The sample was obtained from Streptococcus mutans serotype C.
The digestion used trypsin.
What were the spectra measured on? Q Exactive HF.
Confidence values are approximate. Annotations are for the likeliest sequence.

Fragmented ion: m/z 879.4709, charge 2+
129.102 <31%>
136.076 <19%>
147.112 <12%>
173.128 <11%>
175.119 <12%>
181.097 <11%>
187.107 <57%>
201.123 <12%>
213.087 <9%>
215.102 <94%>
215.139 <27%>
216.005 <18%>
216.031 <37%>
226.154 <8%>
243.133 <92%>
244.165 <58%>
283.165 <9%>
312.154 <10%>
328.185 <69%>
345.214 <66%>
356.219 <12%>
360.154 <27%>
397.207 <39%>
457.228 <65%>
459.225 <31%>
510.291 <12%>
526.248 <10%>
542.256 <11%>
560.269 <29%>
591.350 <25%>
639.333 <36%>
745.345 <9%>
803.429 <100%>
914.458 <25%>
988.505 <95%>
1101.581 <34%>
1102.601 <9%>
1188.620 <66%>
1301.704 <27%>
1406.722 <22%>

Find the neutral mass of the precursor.
1756.927 Da. Working: subtract the proton mass 1.00728 from the m/z, then multiply by 2.

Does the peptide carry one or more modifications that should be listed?
None to report.

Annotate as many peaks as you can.
147.112 y1
244.165 y2
345.214 y3
591.350 y5
803.429 y7
988.505 y9
1101.581 y10
1188.620 y11
1301.704 y12
215.102 b2
328.185 b3
457.228 b4
129.102 y1-H2O
226.154 y2-H2O
914.458 y8-NH3
639.333 b6-H2O
187.107 a2
173.128 internal LS-CO
201.123 internal LS
213.087 internal PD
215.139 internal LE-CO
243.133 internal LE
356.219 internal LEL
360.154 internal PDF
459.225 internal PDFV
560.269 internal PDFVT

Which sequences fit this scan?
DVLELSLGQPDFVTPK
ID confidence: high, 99%

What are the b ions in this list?
b2, b3 and b4.

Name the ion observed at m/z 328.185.
The peak at m/z 328.185 is assigned to b3, which represents the first 3 residues (DVL), charge 1+.